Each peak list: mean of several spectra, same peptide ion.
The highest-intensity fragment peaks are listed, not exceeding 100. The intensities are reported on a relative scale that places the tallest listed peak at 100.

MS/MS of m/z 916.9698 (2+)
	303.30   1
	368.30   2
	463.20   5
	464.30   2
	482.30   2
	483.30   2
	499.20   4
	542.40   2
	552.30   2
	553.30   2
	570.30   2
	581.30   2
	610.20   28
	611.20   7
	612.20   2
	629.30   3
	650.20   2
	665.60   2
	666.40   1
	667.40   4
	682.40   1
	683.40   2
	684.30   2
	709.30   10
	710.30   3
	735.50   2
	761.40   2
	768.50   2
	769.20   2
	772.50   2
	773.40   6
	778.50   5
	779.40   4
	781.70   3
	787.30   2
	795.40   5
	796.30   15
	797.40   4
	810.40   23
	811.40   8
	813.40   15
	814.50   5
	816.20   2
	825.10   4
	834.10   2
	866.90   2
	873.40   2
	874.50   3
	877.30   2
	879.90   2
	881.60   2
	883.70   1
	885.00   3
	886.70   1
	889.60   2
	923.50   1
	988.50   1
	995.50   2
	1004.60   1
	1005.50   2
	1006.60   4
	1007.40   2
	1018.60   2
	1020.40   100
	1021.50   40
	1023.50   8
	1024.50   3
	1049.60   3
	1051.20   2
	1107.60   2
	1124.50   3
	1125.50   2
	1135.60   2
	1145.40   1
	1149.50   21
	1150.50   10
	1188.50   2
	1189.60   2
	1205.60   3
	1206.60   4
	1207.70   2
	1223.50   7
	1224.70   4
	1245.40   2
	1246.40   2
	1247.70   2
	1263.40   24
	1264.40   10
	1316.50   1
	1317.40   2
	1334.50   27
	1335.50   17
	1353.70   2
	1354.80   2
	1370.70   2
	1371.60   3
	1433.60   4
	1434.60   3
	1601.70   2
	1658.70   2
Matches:
  ALSQVANEPITVFC(cam)AGR	99%
Calculated mass: 1831.9251 Da
Annotation: 463.20 y4, 610.20 y5, 709.30 y6, 810.40 y7, 1020.40 y9, 1149.50 y10, 1263.40 y11, 1334.50 y12, 1433.60 y13, 825.10 y15^2+, 499.20 b5, 570.30 b6, 684.30 b7, 813.40 b8, 1023.50 b10, 1124.50 b11, 1223.50 b12, 1370.70 b13, 667.40 b7-17, 795.40 b8-18, 796.30 b8-17, 1006.60 b10-17, 1205.60 b12-18, 1206.60 b12-17, 611.20 y5 13C, 710.30 y6 13C, 797.40 b8-17 13C, 811.40 y7 13C, 814.50 b8 13C, 1007.40 b10-17 13C, 1021.50 y9 13C, 1024.50 b10 13C, 1125.50 b11 13C, 1150.50 y10 13C, 1207.70 b12-17 13C, 1224.70 b12 13C, 1264.40 y11 13C, 1335.50 y12 13C, 1434.60 y13 13C

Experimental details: The sample derives from Escherichia coli. MS2 fragmentation method: CID. Fragments were measured at unit resolution, so match them within 0.5 m/z.